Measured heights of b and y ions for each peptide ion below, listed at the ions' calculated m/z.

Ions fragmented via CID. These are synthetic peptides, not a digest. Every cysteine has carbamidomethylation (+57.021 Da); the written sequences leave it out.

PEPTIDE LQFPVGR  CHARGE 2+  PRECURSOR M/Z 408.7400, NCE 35
214.634	1	y4 2+
242.150	56	b2
288.169	1	y5 2+
331.209	3	y3
352.198	4	y6 2+
389.218	23	b3
428.262	33	y4
575.330	100	y5

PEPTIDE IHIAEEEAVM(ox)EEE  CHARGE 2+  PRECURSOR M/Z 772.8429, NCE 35
251.150	2	b2
277.103	8	y2
364.234	3	b3
406.146	20	y3
435.271	4	b4
447.222	2	b8 2+
496.756	3	b9 2+
553.181	41	y4
564.314	7	b5
570.274	8	b10 2+
634.795	21	b11 2+
652.249	14	y5
693.357	10	b6
699.316	100	b12 2+
716.301	11	y12 2+
723.287	13	y6
822.399	23	b7
852.329	8	y7
893.436	29	b8
981.372	7	y8
992.505	88	b9
1110.414	4	y9
1139.540	42	b10
1181.451	3	y10
1268.583	20	b11
1294.536	1	y11
1397.625	3	b12

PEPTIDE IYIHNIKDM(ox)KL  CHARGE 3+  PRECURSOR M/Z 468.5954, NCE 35
277.155	10	b2
407.232	7	y3
439.244	3	y7 2+
441.763	3	b7 2+
499.277	14	b8 2+
507.774	11	y8 2+
522.259	1	y4
564.316	100	y9 2+
636.842	9	b10 2+
645.847	33	y10 2+
650.354	1	y5
877.481	2	y7

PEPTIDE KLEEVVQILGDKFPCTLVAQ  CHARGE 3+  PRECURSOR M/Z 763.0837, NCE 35
218.114	1	y2
317.182	2	y3
470.279	2	b8 2+
526.821	3	b9 2+
531.314	1	y5
555.332	2	b10 2+
589.797	2	y10 2+
599.340	2	b5
618.308	2	y11 2+
674.850	2	y12 2+
676.893	7	b12 2+
691.344	24	y6
698.408	7	b6
731.392	5	y13 2+
750.427	19	b13 2+
788.397	9	y7
798.953	1	b14 2+
826.467	2	b7
844.956	2	y15 2+
878.969	3	b15 2+
894.490	2	y16 2+
929.493	8	b16 2+
935.466	4	y8
939.551	4	b8
959.011	2	y17 2+
986.035	30	b17 2+
1023.532	4	y18 2+
1035.569	100	b18 2+
1052.635	3	b9
1063.560	1	y9
1071.087	71	b19 2+
1080.074	3	y19 2+
1224.683	1	b11
1235.609	1	y11

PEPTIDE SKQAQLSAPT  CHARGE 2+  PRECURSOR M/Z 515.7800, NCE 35
216.134	4	b2
217.118	65	y2
288.155	16	y3
344.193	3	b3
375.187	9	y4
407.725	2	b8 2+
415.230	8	b4
456.251	16	b9 2+
472.264	38	y9 2+
488.271	25	y5
543.289	21	b5
616.330	7	y6
656.373	34	b6
687.367	3	y7
743.405	32	b7
814.442	100	b8
815.426	47	y8

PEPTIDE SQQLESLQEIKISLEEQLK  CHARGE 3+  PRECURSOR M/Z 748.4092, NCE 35
216.098	2	b2
344.156	4	b3
457.241	5	b4
517.298	2	y4
544.322	8	y9 2+
586.283	4	b5
600.864	1	y10 2+
646.341	5	y5
665.385	4	y11 2+
673.315	2	b6
699.385	4	b12 2+
729.414	7	y12 2+
759.425	5	y6
786.399	7	b7
829.472	26	y14 2+
846.457	8	y7
863.965	1	b15 2+
893.993	46	y15 2+
914.458	1	b8
950.536	52	y16 2+
959.541	4	y8
1014.565	100	y17 2+
1049.057	2	b18 2+
1156.584	4	b10

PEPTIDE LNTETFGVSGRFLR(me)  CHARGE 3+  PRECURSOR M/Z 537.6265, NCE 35
189.135	1	y1
228.134	20	b2
329.182	5	b3
331.708	2	y5 2+
375.224	5	y6 2+
424.759	4	y7 2+
453.269	12	y8 2+
458.225	3	b4
526.804	7	y9 2+
577.327	46	y10 2+
605.388	5	y4
641.849	32	y11 2+
655.330	3	b12 2+
692.373	100	y12 2+
711.872	2	b13 2+
749.394	16	y13 2+
749.442	11	y6

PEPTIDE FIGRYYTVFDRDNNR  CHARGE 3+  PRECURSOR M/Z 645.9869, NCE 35
261.160	5	b2
289.162	5	y2
318.181	2	b3
337.670	98	y5 2+
395.184	11	y6 2+
400.708	5	b6 2+
403.205	78	y3
451.232	5	b7 2+
468.718	5	y7 2+
474.282	14	b4
500.766	14	b8 2+
518.232	32	y4
568.776	8	y9 2+
574.300	6	b9 2+
631.814	31	b10 2+
637.346	18	b5
650.307	3	y10 2+
674.333	5	y5
709.864	14	b11 2+
731.839	48	y11 2+
767.378	100	b12 2+
789.360	5	y6
800.409	18	b6
809.890	6	y12 2+
824.399	20	b13 2+
838.400	3	y13 2+
881.421	69	b14 2+
894.942	3	y14 2+
901.457	23	b7
936.428	3	y7
1000.525	25	b8
1147.594	8	b9
1262.620	46	b10

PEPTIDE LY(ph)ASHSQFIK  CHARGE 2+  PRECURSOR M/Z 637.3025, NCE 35
260.197	30	y2
326.628	2	b5 2+
357.121	100	b2
370.144	2	b6 2+
380.211	8	y6 2+
407.265	27	y3
423.727	5	y7 2+
428.158	57	b3
434.173	4	b7 2+
459.246	35	y8 2+
507.708	55	b8 2+
515.190	26	b4
535.324	21	y4
564.250	13	b9 2+
580.760	35	y9 2+
622.356	90	y5
652.249	34	b5
739.281	17	b6
759.415	33	y6
846.447	44	y7
867.340	22	b7
917.484	70	y8
1014.408	31	b8
1127.492	26	b9

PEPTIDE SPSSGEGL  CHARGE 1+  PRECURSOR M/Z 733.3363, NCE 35
272.124	6	b3
318.166	3	y3
359.156	8	b4
375.187	3	y4
416.178	12	b5
462.219	22	y5
545.220	100	b6
549.251	17	y6
602.242	30	b7
646.304	9	y7

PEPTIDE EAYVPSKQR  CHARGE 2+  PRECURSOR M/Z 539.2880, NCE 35
201.087	4	b2
303.178	1	y2
308.182	10	y5 2+
357.716	4	y6 2+
364.150	21	b3
439.248	10	y7 2+
463.219	6	b4
474.767	8	y8 2+
518.305	3	y4
615.357	100	y5
714.426	11	y6
877.489	4	y7